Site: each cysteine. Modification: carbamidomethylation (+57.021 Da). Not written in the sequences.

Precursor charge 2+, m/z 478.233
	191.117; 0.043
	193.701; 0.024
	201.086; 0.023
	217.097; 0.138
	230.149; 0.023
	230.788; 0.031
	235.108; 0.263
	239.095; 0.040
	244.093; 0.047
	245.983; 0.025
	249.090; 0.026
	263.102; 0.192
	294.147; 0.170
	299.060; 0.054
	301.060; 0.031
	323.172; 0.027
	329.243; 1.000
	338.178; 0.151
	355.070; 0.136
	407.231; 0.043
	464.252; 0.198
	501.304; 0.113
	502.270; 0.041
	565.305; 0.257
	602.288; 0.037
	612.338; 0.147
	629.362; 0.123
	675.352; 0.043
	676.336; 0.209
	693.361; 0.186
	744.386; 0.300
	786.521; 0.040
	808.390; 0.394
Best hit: FDQTGLM[Oxidation]K - 99%
Modifications: oxidation on M7
Theoretical neutral mass: 954.4481 Da
Intensity explained: 59%
Observed mass: 954.451 Da
Residues whose order the peaks leave open: M7-K8
Ion assignments:
230.149  y2-CH4SO
235.108  a2
244.093  internal-DQ
263.102  b2
294.147  y2
338.178  y6-H2O++
407.231  y3
464.252  y4
501.304  y5-CH4SO
565.305  y5
629.362  y6-CH4SO
675.352  y6-H2O
676.336  y6-NH3
693.361  y6
744.386  y7-CH4SO
808.390  y7

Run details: Sample from Homo sapiens. The sample: material: cerebrospinal fluid microvesicles. The digest was prepared with trypsin. MS2 fragmentation method: HCD.